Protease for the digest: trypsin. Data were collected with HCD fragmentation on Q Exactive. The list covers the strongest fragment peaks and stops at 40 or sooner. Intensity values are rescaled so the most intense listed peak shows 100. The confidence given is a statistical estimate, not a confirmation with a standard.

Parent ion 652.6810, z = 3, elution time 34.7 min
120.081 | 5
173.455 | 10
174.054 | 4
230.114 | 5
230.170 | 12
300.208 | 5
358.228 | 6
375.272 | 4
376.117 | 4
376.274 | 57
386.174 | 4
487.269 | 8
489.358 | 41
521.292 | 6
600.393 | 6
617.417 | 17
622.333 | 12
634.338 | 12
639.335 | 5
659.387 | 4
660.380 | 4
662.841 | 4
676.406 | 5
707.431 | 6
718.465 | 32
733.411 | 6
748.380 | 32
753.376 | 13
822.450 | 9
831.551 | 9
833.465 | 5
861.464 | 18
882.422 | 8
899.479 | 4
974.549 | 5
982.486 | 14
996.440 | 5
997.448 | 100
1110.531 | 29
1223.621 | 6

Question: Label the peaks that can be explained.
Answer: 376.274 y1, 489.358 y2, 707.431 y3, 822.450 y4, 982.486 y5, 358.228 b1, 487.269 b2, 634.338 b3, 748.380 b4, 861.464 b5, 974.549 b6, 833.465 a5, 120.081 immonium F, 230.170 intact tag

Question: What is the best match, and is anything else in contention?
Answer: [+229.1629]-QEFNLLC[+57.0215]DW[+31.9898]IK[+229.1629] (0.90)

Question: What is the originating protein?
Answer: Heat shock protein 90-5, chloroplastic (HSP90-5, Q9SIF2), residues 607 to 617 (shared; other genes: 2).

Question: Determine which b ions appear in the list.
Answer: b1, b2, b3, b4, b5 and b6.